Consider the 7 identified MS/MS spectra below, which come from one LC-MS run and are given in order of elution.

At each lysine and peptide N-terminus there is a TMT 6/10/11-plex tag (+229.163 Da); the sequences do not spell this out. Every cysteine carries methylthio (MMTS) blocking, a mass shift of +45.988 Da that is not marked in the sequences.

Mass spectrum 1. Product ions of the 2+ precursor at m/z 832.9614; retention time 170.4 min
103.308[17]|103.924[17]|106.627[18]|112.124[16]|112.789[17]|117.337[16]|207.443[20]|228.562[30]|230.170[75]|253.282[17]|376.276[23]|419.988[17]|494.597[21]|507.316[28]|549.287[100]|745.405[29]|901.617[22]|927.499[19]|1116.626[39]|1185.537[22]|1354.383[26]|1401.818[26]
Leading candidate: FGDPVVQADMK [90%]
What each peak is:
| m/z | ion |
|---|---|
| 549.287 | b3 |
| 230.170 | intact tag |
| 1116.626 | y8 |
| 745.405 | b5 |
| 507.316 | y2 |
| 376.276 | y1 |

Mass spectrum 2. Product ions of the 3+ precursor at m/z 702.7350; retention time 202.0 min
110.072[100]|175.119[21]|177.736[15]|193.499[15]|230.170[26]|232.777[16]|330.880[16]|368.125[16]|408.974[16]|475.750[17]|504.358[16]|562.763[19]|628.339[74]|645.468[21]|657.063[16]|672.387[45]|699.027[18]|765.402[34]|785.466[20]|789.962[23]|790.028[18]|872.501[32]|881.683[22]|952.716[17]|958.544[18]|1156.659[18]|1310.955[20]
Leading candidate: AGLGSGLSLSGIVHPELNR [90%]
What each peak is:
| m/z | ion |
|---|---|
| 110.072 | H immonium |
| 628.339 | y5 |
| 672.387 | b6 |
| 765.402 | y6 |
| 872.501 | b8 |
| 230.170 | intact tag |
| 175.119 | y1 |
| 785.466 | b7 |

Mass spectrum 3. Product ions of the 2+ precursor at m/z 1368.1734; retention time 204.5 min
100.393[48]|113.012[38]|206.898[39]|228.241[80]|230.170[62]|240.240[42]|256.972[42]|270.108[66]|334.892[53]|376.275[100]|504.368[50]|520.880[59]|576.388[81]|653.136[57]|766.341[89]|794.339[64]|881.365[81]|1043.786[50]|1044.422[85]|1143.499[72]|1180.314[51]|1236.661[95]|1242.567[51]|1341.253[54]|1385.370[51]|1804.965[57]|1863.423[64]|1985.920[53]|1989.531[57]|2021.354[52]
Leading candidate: DGSCGVSYVVQEPGDYEVSIK [90%]
What each peak is:
| m/z | ion |
|---|---|
| 376.275 | y1 |
| 1236.661 | y9 |
| 766.341 | a6 |
| 1044.422 | b8 |
| 881.365 | b7 |
| 576.388 | y3 |
| 1143.499 | b9 |
| 270.108 | int(PGD) |
| 794.339 | b6 |
| 230.170 | intact tag |
| 1242.567 | b10 |

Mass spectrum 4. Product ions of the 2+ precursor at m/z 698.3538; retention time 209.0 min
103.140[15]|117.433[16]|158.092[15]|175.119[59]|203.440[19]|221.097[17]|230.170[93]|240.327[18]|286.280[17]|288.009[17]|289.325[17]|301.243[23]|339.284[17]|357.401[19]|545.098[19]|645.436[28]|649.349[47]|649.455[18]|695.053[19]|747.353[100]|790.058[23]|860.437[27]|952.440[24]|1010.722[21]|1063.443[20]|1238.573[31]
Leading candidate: VDGMDILCVR [90%]
What each peak is:
| m/z | ion |
|---|---|
| 747.353 | b5 |
| 230.170 | intact tag |
| 175.119 | y1 |
| 649.349 | y5 |
| 860.437 | b6 |
| 952.440 | y8 |
| 301.243 | a1 |
| 158.092 | y1-NH3 |

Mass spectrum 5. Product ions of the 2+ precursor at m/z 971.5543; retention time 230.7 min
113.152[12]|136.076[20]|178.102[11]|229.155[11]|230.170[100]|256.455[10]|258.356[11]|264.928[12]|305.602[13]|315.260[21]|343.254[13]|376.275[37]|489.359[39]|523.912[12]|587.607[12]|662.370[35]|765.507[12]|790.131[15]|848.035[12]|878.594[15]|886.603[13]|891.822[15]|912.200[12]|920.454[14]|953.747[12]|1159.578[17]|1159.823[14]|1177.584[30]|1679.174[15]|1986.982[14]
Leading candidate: LGFDEEGSLYILK [99%]
What each peak is:
| m/z | ion |
|---|---|
| 230.170 | intact tag |
| 489.359 | y2 |
| 376.275 | y1 |
| 662.370 | b4 |
| 1177.584 | b9 |
| 315.260 | a1 |
| 136.076 | Y immonium |
| 1159.578 | b9-H2O |
| 878.594 | y5 |
| 920.454 | b6 |
| 343.254 | b1 |
| 765.507 | y4 |

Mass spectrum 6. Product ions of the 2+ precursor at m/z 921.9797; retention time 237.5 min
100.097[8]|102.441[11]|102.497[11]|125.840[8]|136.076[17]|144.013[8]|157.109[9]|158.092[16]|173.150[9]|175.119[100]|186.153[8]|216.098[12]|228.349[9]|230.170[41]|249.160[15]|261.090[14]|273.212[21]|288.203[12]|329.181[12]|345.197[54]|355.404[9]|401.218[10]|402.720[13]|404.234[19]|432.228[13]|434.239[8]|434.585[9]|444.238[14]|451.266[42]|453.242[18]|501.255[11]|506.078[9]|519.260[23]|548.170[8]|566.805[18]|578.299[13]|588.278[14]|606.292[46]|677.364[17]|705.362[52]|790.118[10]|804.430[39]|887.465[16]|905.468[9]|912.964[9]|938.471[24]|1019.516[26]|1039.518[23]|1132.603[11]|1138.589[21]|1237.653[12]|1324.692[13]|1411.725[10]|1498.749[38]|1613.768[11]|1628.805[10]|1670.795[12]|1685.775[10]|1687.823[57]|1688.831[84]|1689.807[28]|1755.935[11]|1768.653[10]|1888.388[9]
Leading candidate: DSSSVVTNIMEYLR [99%]
What each peak is:
| m/z | ion |
|---|---|
| 175.119 | y1 |
| 345.197 | b1 |
| 705.362 | b5 |
| 606.292 | b4 |
| 451.266 | y3 |
| 230.170 | intact tag |
| 804.430 | b6 |
| 1498.749 | y13 |
| 1019.516 | b8 |
| 938.471 | y7 |
| 519.260 | b3 |
| 1039.518 | y8 |
| 1138.589 | y9 |
| 404.234 | a2 |
| 677.364 | a5 |
| 136.076 | Y immonium |
| 158.092 | y1-NH3 |
| 887.465 | b7-H2O |
| 261.090 | int(ME) |
| 588.278 | b4-H2O |
| 578.299 | a4 |
| 1324.692 | y11 |
| 432.228 | b2 |
| 329.181 | int(TNI) |
| 288.203 | y2 |
| 216.098 | int(TN) |
| 1237.653 | y10 |
| 1132.603 | b9 |
| 501.255 | b3-H2O |
| 1411.725 | y12 |
| 905.468 | b7 |
| 912.964 | precursor-H2O++ |
| 157.109 | y1-H2O |
| 434.239 | y3-NH3 |

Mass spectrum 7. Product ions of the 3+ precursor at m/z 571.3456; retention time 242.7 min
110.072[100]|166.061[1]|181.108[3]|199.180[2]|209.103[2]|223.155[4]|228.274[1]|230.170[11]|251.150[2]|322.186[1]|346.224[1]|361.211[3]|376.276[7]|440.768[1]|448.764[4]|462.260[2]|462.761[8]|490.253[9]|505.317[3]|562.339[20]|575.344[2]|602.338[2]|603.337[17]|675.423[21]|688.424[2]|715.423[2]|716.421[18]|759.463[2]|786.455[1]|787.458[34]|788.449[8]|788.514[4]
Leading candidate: MELLAHLLGEK [99%]
What each peak is:
| m/z | ion |
|---|---|
| 110.072 | H immonium |
| 787.458 | b5 |
| 675.423 | y4 |
| 562.339 | y3 |
| 716.421 | b4 |
| 603.337 | b3 |
| 230.170 | intact tag |
| 490.253 | b2 |
| 462.761 | b6++ |
| 376.276 | y1 |
| 223.155 | int(HL-CO) |
| 788.514 | y5 |
| 505.317 | y2 |
| 181.108 | int(AH-CO) |
| 361.211 | b1 |
| 251.150 | int(HL) |
| 462.260 | a2 |
| 209.103 | int(AH) |
| 688.424 | a4 |
| 759.463 | a5 |
| 575.344 | a3 |
| 322.186 | int(LAH) |

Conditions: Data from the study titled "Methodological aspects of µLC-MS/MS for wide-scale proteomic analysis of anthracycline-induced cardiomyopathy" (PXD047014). The sample originates from Oryctolagus cuniculus. Conditions of this sample: strain: New Zealand White; material: left ventricular myocardium; tmt channels: daunorubicin-treated and saline control, 3 animals each. Enzyme: trypsin. Mass spectrometer: Q Exactive. Fragmentation method: HCD.